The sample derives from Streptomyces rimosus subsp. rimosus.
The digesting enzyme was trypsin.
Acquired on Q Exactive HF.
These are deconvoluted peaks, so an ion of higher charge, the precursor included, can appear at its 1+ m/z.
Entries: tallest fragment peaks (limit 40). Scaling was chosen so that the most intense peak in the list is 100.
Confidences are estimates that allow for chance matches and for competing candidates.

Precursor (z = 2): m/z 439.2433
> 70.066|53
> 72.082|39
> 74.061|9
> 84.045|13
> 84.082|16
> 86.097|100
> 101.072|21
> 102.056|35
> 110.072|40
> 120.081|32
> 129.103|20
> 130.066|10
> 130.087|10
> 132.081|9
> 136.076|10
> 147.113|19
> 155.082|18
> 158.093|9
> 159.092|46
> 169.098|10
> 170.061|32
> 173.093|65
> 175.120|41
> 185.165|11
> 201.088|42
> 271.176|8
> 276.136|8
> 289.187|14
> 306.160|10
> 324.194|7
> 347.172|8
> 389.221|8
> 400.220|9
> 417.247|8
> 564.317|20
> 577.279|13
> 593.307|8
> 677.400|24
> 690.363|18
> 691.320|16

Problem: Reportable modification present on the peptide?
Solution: No, none to report.

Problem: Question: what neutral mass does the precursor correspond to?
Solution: Using (m/z − 1.00728) × 2, the mass is 876.472 Da.

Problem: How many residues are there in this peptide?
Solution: 8 residues long.

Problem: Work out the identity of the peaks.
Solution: 147.113 -> y1 +K; 289.187 -> y3 +AA; 417.247 -> y4 +Q; 564.317 -> y5 +F; 677.400 -> y6 +L; 201.088 -> b2 +AE; 129.103 -> y1-H2O; 130.087 -> y1-NH3; 271.176 -> y3-H2O; 400.220 -> y4-NH3; 173.093 -> a2; 347.172 -> internal FQA; 389.221 -> internal LFQ; 84.045 -> immonium E-H2O; 84.082 -> immonium K-NH3; 86.097 -> immonium L/I; 101.072 -> immonium Q; 102.056 -> immonium E; 120.081 -> immonium F

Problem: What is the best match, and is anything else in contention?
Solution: AELFQAAK
Estimated probability: 99%
Also possible: none

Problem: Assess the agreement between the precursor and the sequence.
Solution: The theoretical value, m/z 439.2425, yields a relative error of +1.7 ppm.

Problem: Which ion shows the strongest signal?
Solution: The peak at m/z 86.097 is immonium L/I: the immonium ion of leucine or isoleucine.

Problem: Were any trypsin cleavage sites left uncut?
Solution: No site was missed.